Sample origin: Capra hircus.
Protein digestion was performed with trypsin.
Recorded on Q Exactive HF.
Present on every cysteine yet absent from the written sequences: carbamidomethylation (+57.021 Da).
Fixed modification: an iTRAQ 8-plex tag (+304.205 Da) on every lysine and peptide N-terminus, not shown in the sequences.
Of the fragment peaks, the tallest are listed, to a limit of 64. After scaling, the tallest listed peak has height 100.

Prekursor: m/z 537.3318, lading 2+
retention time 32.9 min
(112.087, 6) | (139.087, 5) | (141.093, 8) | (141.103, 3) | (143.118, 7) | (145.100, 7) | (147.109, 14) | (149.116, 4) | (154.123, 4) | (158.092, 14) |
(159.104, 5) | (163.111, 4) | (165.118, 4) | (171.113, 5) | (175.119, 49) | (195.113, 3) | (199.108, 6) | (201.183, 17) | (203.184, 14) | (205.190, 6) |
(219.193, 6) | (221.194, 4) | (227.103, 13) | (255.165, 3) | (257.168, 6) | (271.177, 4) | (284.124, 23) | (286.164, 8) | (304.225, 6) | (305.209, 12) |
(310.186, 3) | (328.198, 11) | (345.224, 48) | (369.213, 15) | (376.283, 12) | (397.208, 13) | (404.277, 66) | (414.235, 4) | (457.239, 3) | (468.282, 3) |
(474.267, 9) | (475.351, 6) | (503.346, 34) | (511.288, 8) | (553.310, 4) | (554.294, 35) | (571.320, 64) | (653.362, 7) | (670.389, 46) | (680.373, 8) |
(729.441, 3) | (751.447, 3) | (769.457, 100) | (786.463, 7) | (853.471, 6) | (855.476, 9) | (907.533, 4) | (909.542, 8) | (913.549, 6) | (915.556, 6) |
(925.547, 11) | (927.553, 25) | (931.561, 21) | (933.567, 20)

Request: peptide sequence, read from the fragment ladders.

Neutral precursor mass: 1072.649 Da, from m/z 537.3318 at charge 2+.

Starting from water plus a proton (19.018), the y series reads from the C-terminus:
y1 175.119: +156.101 = R
y3 345.224: +170.105 = a gap (could be A + V, or G + L/I, in either order)
y4 474.267: +129.043 = E
y5 571.320: +97.053 = P
y6 670.389: +99.069 = V
From the final y ion to the full peptide (MH+): 403.27 = V with the terminal +304.21

b ladder, starting at 1.007 for a proton, read from the N-terminus:
b1 404.277: +403.270 = V with the terminal +304.21
b2 503.346: +99.069 = V
b4 729.441: +226.095 = a gap (could be E + P, in either order)
b5 786.463: +57.022 = G
What is left from the last b ion to MH+ less water: 269.18 = a gap (could be L/I + R, in either order)

b 786.463 plus y 175.119 differs from the neutral mass plus two protons by 113.08 = L/I

The match is the peptide VVPEGIR. Its calculated mass is 1072.655 Da. The mass differences alone cannot distinguish L from I.

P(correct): 99%
Peak labels:
112.087 imm(R-NH3)
143.118 internal GI-CO
158.092 y1-NH3
171.113 internal GI
175.119 y1
199.108 internal PE-CO
227.103 internal PE
271.177 y2-NH3
284.124 internal PEG
286.164 y5²⁺
328.198 y3-NH3
345.224 y3
376.283 a1
397.208 internal PEGI
404.277 b1
457.239 y4-NH3
474.267 y4
475.351 a2
503.346 b2
553.310 y5-H2O
554.294 y5-NH3
571.320 y5
653.362 y6-NH3
670.389 y6
729.441 b4
786.463 b5